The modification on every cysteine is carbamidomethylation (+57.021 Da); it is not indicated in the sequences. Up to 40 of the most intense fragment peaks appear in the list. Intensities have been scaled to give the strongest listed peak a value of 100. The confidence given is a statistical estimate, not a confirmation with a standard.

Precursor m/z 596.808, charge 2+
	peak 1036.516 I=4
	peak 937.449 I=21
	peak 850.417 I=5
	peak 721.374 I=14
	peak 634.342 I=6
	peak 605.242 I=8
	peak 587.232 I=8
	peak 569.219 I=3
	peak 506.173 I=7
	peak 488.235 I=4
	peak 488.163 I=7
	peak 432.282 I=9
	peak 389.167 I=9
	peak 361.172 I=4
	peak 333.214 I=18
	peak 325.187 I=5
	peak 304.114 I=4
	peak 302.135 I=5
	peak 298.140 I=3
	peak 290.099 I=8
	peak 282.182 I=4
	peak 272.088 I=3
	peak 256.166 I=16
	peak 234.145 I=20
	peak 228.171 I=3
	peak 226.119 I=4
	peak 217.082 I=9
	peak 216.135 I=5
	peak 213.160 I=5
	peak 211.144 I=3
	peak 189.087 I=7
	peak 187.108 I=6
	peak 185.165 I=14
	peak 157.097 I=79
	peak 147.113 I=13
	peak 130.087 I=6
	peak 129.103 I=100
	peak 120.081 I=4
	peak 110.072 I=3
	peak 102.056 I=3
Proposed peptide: (carb)-LVSESSDVVSK 90%
Mods: carbamylation on the N-terminus; Molecular formula: C49H85N13O21; Calculated mass: 1191.5983 Da; Share of listed intensity explained: 82%; Backbone bonds with an ion: 9 of 10; From protein: Keratin, type II cytoskeletal 8 (Krt8, P11679); Residues whose order the peaks leave open: S6-D7
Annotation:
147.113,y1
234.145,y2
333.214,y3
432.282,y4
634.342,y6
721.374,y7
850.417,y8
937.449,y9
1036.516,y10
157.097,b1
256.166,b2
130.087,y1-NH3
216.135,y2-H2O
325.187,b3-H2O
129.103,a1
228.171,a2
187.108,VS internal
189.087,SE-CO internal
217.082,SE internal
272.088,SSD-H2O internal
290.099,SSD internal
302.135,SDV internal
304.114,SES internal
389.167,SSDV internal
102.056,Imm-E

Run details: Sampled organism(s): Mus musculus. Sample details: fraction: SAX fraction pH 11. The protease used was trypsin. Fragmentation by HCD.